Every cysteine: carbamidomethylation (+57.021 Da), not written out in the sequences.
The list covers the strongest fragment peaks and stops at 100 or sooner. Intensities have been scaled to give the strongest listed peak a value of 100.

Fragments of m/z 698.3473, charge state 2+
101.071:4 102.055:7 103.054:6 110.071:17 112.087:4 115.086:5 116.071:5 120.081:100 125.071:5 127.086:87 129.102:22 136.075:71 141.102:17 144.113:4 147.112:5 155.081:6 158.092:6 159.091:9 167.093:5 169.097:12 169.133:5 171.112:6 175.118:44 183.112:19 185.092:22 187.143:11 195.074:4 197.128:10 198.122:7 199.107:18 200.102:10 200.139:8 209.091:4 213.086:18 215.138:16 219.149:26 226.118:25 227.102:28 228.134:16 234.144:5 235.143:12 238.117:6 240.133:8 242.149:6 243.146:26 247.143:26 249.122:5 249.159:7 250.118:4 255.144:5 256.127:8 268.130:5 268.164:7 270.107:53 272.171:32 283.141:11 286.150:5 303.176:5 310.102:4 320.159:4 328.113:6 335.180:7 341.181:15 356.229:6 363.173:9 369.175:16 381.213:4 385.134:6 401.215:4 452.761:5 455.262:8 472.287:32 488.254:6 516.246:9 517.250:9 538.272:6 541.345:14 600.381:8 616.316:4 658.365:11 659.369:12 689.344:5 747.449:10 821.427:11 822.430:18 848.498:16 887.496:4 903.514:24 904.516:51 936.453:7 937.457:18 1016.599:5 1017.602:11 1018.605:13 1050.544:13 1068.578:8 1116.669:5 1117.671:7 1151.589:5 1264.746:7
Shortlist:
#1 DPDGYTFALIQR (99%)
PTMs: none; Mass error: -2.1 ppm; Intensity explained: 29%; Bond coverage: 8 of 11; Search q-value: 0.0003; Observed mass: 1394.680 Da; Stretches of unproven order: D1-P2, A8-I10
Annotation:
m/z 101.07: imm Q
m/z 112.09: imm R-NH3
m/z 120.08: imm F
m/z 136.08: imm Y
m/z 158.09: y1-NH3
m/z 175.12: y1
m/z 185.09: a2
m/z 195.07: b2-H2O
m/z 213.09: b2
m/z 270.11: internal PDG
m/z 286.15: y2-NH3
m/z 303.18: y2
m/z 310.10: b3-H2O
m/z 320.16: internal TFA
m/z 328.11: b3
m/z 385.13: b4
m/z 600.38: y5
m/z 689.34: parent-H2O++
m/z 747.45: y6
m/z 848.50: y7
m/z 1068.58: y9

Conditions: The peptides result from digestion with trypsin. The fragmentation method was HCD.